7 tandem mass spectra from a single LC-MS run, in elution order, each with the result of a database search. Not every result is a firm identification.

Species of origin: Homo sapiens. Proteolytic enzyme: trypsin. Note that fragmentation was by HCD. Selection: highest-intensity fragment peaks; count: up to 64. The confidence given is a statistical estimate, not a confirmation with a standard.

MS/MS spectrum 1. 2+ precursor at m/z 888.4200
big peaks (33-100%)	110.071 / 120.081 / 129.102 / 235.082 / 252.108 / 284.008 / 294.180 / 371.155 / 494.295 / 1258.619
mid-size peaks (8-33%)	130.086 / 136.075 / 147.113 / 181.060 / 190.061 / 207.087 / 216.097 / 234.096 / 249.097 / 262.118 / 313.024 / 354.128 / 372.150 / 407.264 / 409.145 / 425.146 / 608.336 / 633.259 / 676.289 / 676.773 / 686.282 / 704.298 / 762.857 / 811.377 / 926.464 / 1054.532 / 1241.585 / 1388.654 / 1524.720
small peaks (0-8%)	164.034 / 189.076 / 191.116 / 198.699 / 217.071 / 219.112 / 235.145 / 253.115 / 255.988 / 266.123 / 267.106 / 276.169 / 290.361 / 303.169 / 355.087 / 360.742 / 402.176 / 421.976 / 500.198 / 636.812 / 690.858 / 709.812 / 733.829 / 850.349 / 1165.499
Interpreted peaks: b2+ at 252.11; b3-H2O+ at 371.16; b2-NH3+ at 235.08; imm. H at 110.07; y2+ at 294.18; imm. F at 120.08; y1-H2O+ at 129.10; y4+ at 494.30; y12+ at 1258.62; y10+ at 1054.53; y1+ at 147.11; b13-NH3++ at 676.77; y14++ at 762.86; y1-NH3+ at 130.09; b2-H2O+ at 234.10; y14+ at 1524.72; y3+ at 407.26; y12-NH3+ at 1241.59; y8+ at 926.46; int NF at 262.12; b12-NH3++ at 633.26; y15-NH3++ at 811.38; y5+ at 608.34; y2-H2O+ at 276.17; b4-H2O+ at 500.20; b8+ at 850.35; int HQ[+0.9840] at 267.11
Peptide: HNHQ[+0.9840]GFGAGNFNSLFK (prob. 0.75); alternatively HNHQGFGAGNFNSLFK selected as M+1 (prob. 0.15)

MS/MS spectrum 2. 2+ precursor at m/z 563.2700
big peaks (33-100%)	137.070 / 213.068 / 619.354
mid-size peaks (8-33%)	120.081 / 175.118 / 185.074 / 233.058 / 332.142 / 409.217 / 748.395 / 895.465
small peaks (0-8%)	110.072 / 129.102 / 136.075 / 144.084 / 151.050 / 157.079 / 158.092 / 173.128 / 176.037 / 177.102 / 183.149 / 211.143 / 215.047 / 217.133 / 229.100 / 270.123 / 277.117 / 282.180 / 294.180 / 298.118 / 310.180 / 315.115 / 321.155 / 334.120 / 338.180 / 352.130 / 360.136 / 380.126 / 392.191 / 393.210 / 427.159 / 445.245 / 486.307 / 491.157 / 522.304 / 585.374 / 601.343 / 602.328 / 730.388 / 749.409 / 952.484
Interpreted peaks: y5+ at 619.35; b2-H2O+ at 213.07; y7+ at 895.47; y6+ at 748.40; imm. F at 120.08; y3+ at 409.22; y1+ at 175.12; y2+ at 338.18; y5-NH3+ at 602.33; y6-H2O+ at 730.39; y4+ at 522.30; b3-H2O+ at 360.14; int PLA at 282.18; int PL at 211.14; int PL-CO at 183.15; imm. Y at 136.08; y3-NH3+ at 392.19; y2-NH3+ at 321.16; int FE at 277.12; y5++ at 310.18; y8+ at 952.48; y1-NH3+ at 158.09; int PLAY at 445.25
Peptide: [+42.0106]-MGFEPLAYR (prob. 0.99)

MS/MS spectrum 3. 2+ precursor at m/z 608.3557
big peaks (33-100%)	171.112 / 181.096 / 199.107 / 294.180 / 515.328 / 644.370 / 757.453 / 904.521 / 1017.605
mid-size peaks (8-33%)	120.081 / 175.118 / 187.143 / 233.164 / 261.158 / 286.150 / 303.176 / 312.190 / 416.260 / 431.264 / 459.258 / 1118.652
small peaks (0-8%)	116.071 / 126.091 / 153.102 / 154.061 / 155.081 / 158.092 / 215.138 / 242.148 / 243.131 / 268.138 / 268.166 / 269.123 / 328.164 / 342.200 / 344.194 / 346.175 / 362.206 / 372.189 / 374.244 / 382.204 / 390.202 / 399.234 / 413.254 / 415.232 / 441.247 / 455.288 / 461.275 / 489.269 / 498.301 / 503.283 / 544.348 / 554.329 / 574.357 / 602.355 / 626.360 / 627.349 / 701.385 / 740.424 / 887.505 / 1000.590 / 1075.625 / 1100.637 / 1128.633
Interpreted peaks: y7+ at 904.52; b2-H2O+ at 181.10; y6+ at 757.45; y8+ at 1017.61; y5+ at 644.37; y4+ at 515.33; b3-H2O+ at 294.18; a2+ at 171.11; b2+ at 199.11; y9+ at 1118.65; b3+ at 312.19; y1+ at 175.12; y3+ at 416.26; a4+ at 431.26; int LF-CO at 233.16; y2-NH3+ at 286.15; int TL-CO at 187.14; int LF at 261.16; imm. F at 120.08; b4+ at 459.26; y2+ at 303.18; y3-NH3+ at 399.23; int TL at 215.14; y5-H2O+ at 626.36; b4-H2O+ at 441.25; int LEV at 342.20; int FLE at 390.20; int LE at 243.13; int FLEV at 489.27; y5-NH3+ at 627.35; int IQ at 242.15; int LFLE at 503.28; b5-H2O+ at 554.33; y9-H2O+ at 1100.64; int TLF at 362.21; y4-NH3+ at 498.30; int LFL at 374.24; b6+ at 701.39; y1-NH3+ at 158.09; y6-NH3+ at 740.42; int TLF-H2O at 344.19; int FLE-H2O at 372.19
Peptide: PTLFLEVIQR (prob. 0.99)

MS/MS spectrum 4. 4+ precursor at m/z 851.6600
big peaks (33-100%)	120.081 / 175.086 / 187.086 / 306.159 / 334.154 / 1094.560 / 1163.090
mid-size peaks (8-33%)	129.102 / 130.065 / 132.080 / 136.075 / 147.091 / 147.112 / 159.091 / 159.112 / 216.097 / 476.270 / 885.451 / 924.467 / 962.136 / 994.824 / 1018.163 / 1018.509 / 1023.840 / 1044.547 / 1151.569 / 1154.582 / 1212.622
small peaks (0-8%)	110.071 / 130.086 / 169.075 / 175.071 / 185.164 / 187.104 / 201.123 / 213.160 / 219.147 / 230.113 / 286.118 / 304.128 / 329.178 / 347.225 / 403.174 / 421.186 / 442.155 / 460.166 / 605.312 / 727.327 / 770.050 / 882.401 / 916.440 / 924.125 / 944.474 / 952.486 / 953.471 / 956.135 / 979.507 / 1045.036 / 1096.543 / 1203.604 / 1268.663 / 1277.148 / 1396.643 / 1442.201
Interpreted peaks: imm. F at 120.08; a2+ at 306.16; y20++ at 1163.09; b2+ at 334.15; y19++ at 1094.56; imm. W at 159.09; y20-NH3++ at 1154.58; y21++ at 1212.62; y23+++ at 885.45; y1+ at 147.11; imm. Y at 136.08; y25+++ at 962.14; y4+ at 476.27; y1-H2O+ at 129.10; imm. H at 110.07; y3+ at 347.23; y17++ at 979.51; y21-H2O++ at 1203.60; int IV-CO at 185.16; y22++ at 1277.15; y1-NH3+ at 130.09; int SL at 201.12; int SS at 175.07; int IV at 213.16; y5+ at 605.31; b3-H2O+ at 403.17; b3+ at 421.19
Peptide: FWSVDDTQ[+0.9840]VHTEYSSLRSIVVANYEESIK (prob. 0.90); alternatively FWSVDDTQVHTEYSSLRSIVVANYEESIK selected as M+1 (prob. 0.10)

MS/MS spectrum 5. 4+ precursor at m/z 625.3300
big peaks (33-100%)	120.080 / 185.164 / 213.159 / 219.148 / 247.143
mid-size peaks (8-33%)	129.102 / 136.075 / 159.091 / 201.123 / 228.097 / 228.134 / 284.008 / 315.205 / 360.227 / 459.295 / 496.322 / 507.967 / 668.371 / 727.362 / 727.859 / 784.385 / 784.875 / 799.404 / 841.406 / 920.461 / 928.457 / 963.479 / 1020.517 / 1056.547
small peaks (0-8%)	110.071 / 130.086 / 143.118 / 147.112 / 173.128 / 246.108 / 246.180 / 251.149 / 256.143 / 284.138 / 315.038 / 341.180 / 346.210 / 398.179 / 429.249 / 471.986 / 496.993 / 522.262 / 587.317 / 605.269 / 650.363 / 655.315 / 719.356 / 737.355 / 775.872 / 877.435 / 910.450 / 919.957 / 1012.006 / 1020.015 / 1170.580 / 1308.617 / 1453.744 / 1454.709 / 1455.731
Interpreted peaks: a2+ at 185.16; int VF-CO at 219.15; imm. F at 120.08; b2+ at 213.16; int VF at 247.14; y12++ isotope at 727.86; b3+ at 360.23; y4+ at 496.32; y12++ at 727.36; y18++ at 1020.52; int LS at 201.12; y6+ at 668.37; y1-H2O+ at 129.10; y7+ at 799.40; y8+ at 928.46; b4+ at 459.30; int SSA-H2O at 228.10; y13++ at 784.88; y14++ at 841.41; imm. W at 159.09; y16++ at 920.46; y9+ at 1056.55; y13-H2O++ at 775.87; y1-NH3+ at 130.09; int PW at 284.14; int VFV at 346.21; y18-NH3++ at 1012.01; int PWN at 398.18; y1+ at 147.11; y10+ at 1170.58; int SSA at 246.11; int HL at 251.15; y8-H2O+ at 910.45; y2+ at 246.18; int PW-CO at 256.14; int PWNKE at 655.32; int LS-CO at 173.13; imm. H at 110.07; y6-H2O+ at 650.36
Peptide: IVFVLSSALN[+0.9840]PWNKEMGDHLVK (prob. 0.50); alternatively IVFVLSSALNPWN[+0.9840]KEMGDHLVK (prob. 0.35); alternatively IVFVLSSALNPWNKEMGDHLVK selected as M+1 (prob. 0.10)

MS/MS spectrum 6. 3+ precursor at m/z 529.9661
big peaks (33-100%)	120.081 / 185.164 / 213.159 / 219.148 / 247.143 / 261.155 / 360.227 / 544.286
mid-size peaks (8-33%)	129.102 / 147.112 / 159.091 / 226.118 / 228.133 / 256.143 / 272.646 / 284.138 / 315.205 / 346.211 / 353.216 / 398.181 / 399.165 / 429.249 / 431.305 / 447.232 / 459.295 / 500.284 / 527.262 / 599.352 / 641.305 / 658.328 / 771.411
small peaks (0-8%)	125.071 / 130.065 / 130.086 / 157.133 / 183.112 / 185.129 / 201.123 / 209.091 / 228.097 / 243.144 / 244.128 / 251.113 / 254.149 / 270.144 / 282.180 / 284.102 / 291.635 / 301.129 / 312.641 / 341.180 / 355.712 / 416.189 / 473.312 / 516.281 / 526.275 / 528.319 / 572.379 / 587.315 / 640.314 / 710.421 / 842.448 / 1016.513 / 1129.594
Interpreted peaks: y4+ at 544.29; a2+ at 185.16; int VF-CO at 219.15; y2+ at 261.16; b2+ at 213.16; int VF at 247.14; imm. F at 120.08; b3+ at 360.23; int PW at 284.14; y5+ at 658.33; b4+ at 459.30; int NPW at 398.18; y3+ at 447.23; y4++ at 272.65; int PW-CO at 256.14; y1-H2O+ at 129.10; y5-NH3+ at 641.31; y6+ at 771.41; imm. W at 159.09; int VFV at 346.21; int LN at 228.13; y1+ at 147.11; y4-NH3+ at 527.26; b5+ at 572.38; y2-NH3+ at 244.13; y4-H2O+ at 526.28; int LS-H2O at 183.11; y1-NH3+ at 130.09; y9+ at 1016.51; y2-H2O+ at 243.14; y7+ at 842.45; int AL-CO at 157.13; int LS at 201.12; int WN at 301.13; y10+ at 1129.59; int AL at 185.13
Peptide: IVFVLSSALNPWNK (prob. 0.99)

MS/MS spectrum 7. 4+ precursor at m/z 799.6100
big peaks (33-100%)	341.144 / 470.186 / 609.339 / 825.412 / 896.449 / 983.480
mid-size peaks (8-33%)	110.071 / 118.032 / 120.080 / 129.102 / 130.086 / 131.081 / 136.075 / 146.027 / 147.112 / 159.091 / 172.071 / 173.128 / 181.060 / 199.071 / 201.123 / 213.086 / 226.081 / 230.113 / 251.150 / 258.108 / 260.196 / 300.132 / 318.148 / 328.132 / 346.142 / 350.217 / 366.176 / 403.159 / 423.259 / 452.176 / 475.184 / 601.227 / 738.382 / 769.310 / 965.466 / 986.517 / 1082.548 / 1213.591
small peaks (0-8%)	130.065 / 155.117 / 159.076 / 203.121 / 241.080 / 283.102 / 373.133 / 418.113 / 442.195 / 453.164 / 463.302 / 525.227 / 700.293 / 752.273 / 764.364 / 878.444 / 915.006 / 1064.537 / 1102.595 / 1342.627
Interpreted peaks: y8+ at 983.48; y6+ at 825.41; int PDQE at 470.19; int QPD at 341.14; y4+ at 609.34; y7+ at 896.45; y9+ at 1082.55; y3+ at 423.26; y1+ at 147.11; y2+ at 260.20; int PDQEM at 601.23; y1-H2O+ at 129.10; int PD at 213.09; imm. W at 159.09; y5+ at 738.38; imm. Y at 136.08; y10+ at 1213.59; y1-NH3+ at 130.09; int GNQ at 300.13; int SL-CO at 173.13; int HIV at 350.22; imm. H at 110.07; int SA-CO at 131.08; int QE at 258.11; int SL at 201.12; int GN at 172.07; int HI at 251.15; y8-H2O+ at 965.47; int SEW at 403.16; int QE-CO at 230.11; int MVS at 318.15; int IDH at 366.18; int SA at 159.08; int DQE at 373.13; int PDQEMV at 700.29; y7-H2O+ at 878.44; y9-H2O+ at 1064.54; y11+ at 1342.63
Peptide: C[+57.0215]SLEM[+15.9949]IDHIVGNQPDQEMVSASEWYLK (prob. 0.90)